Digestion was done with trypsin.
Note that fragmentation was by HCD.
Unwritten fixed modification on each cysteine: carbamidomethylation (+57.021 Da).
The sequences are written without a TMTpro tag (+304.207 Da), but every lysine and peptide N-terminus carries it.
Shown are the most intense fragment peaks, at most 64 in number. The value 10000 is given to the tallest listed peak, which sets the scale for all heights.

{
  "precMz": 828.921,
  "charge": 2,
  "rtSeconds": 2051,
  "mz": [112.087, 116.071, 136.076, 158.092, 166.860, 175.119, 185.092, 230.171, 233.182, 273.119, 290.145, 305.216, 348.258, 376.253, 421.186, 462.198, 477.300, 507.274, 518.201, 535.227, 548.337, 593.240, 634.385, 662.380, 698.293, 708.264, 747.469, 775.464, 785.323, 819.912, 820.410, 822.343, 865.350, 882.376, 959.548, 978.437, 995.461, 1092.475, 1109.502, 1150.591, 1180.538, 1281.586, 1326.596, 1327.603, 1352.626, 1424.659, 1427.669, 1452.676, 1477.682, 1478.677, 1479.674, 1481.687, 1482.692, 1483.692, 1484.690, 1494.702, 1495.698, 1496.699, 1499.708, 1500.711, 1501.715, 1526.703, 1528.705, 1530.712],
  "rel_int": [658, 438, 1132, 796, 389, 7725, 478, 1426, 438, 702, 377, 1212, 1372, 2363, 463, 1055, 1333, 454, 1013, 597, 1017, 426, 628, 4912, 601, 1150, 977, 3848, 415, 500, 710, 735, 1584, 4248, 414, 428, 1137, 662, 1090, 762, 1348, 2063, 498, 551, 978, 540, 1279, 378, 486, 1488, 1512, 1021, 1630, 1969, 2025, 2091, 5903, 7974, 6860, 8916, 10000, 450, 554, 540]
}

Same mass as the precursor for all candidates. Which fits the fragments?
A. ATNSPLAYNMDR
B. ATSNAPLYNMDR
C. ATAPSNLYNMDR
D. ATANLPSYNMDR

D (ATANLPSYNMDR).

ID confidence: near certain
Fragment ions: 112.087 -> immonium R-NH3, 136.076 -> immonium Y, 158.092 -> y1-NH3, 175.119 -> y1, 273.119 -> y2-NH3, 290.145 -> y2, 305.216 -> tag ion, 348.258 -> a1, 376.253 -> b1, 421.186 -> y3, 462.198 -> int. PSYN, 477.300 -> b2, 518.201 -> y4-NH3, 535.227 -> y4, 548.337 -> b3, 593.240 -> int. PSYNM, 634.385 -> a4, 662.380 -> b4, 698.293 -> y5, 708.264 -> int. PSYNMD, 747.469 -> a5, 775.464 -> b5, 785.323 -> y6, 819.912 -> parent-H2O²⁺, 820.410 -> parent-NH3²⁺, 865.350 -> y7-NH3, 882.376 -> y7, 959.548 -> b7, 978.437 -> y8-NH3, 995.461 -> y8, 1092.475 -> y9-NH3, 1109.502 -> y9, 1180.538 -> y10, 1281.586 -> y11